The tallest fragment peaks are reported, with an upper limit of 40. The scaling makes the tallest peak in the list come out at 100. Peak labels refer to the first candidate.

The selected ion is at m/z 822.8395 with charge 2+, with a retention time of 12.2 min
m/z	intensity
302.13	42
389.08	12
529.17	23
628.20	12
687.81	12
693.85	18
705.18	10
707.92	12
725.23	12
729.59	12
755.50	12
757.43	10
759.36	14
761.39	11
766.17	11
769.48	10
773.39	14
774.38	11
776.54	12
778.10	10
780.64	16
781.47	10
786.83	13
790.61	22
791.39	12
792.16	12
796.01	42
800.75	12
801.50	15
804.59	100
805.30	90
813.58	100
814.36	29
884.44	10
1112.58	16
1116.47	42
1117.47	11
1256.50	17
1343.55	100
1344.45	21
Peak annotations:
  302.13 y3 +PGE
  389.08 y4 +S
  761.39 y10
  1116.47 y15
  529.17 b5
  884.44 b10
  1112.58 b14
  1256.50 b16 +GS
  1343.55 b17 +S
  813.58 precursor-H2O²⁺
  1117.47 y15+i
  1344.45 b17+i
Best match: QPESSPGGGSGGGGGSSPGE
ID confidence: 90%
Next best: none in contention
PTMs: none
Monoisotopic mass: 1643.6659 Da
Intensity explained: 42%
Residues whose order the peaks leave open: Q1-S5, P6-S10, G15-S16, P18-E20

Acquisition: The sample: run type: standard; material: synthetic tryptic peptide pool. How were the spectra acquired? On Orbitrap Fusion ETD, using CID. Low-resolution MS/MS; allow 0.5 m/z on fragment masses. The sample consists of synthetic peptides.